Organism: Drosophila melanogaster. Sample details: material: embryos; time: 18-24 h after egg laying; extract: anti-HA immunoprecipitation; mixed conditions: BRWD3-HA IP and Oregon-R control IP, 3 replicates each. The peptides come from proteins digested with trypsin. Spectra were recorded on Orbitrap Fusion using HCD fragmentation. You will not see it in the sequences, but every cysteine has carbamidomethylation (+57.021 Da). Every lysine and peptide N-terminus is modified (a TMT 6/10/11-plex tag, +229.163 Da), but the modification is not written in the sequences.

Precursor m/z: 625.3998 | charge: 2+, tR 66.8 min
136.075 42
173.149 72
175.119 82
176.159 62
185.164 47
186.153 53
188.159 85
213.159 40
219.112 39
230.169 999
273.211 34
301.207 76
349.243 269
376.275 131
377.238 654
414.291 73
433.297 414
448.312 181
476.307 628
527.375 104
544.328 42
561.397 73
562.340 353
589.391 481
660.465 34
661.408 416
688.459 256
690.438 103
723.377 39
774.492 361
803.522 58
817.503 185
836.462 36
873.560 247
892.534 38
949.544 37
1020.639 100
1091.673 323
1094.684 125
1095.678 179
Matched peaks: 376.275 y1 +K, 433.297 y2 +G, 562.340 y3 +E, 661.408 y4 +V, 774.492 y5 +I, 873.560 y6 +V, 377.238 b1 +F, 476.307 b2 +V, 589.391 b3 +I, 688.459 b4 +V, 817.503 b5 +E, 544.328 y3-H2O, 349.243 a1, 448.312 a2, 561.397 a3, 660.465 a4, 185.164 internal-VI-CO, 213.159 internal-VI, 230.169 intact tag
Proposed sequence: FVIVEGK (prob. 99%)
PTMs: only the fixed ones; Mass error: +0.2 ppm; Intensity explained: 77%; Bonds covered: 6 of 6; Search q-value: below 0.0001; Source protein: Protein lethal(2)essential for life (l(2)efl, P82147); Location: 101-107; Taxon: Drosophila melanogaster; Precursor neutral mass: 1248.785 Da